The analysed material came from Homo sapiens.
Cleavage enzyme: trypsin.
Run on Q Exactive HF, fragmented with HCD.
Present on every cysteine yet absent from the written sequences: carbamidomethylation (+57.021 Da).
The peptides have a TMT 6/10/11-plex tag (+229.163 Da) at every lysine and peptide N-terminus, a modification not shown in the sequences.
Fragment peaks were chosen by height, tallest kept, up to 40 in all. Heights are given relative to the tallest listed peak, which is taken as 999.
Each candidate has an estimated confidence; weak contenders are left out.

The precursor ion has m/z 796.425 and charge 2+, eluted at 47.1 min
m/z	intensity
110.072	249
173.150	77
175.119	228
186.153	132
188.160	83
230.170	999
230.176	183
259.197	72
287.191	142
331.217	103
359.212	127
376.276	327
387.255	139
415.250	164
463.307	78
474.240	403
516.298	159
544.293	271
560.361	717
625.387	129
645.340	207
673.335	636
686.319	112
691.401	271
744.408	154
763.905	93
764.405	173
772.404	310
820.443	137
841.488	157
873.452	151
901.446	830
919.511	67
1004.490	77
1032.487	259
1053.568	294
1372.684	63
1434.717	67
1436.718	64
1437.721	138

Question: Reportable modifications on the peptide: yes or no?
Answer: No, there is none to report.

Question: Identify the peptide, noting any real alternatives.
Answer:
- GQEEVEMPSK, 0.99

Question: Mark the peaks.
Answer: intact tag at 230.170, b6 at 901.446, y3 at 560.361, b4 at 673.335, y1 at 376.276, b5 at 772.404, b3 at 544.293, y4 at 691.401, b7 at 1032.487, a4 at 645.340, b2 at 415.250, a3 at 516.298, a5 at 744.408, a6 at 873.452, b1 at 287.191, a2 at 387.255, y5 at 820.443, y2 at 463.307, a7 at 1004.490, a1 at 259.197, y6 at 919.511

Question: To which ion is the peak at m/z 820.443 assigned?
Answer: The signal at m/z 820.443 corresponds to y5, namely the last 5 residues (EMPSK), charge 1+.

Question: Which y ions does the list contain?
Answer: y1, y2, y3, y4, y5 and y6.

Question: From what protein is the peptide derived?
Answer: Protein RRP5 homolog (PDCD11, Q14690), residues 1446 to 1455.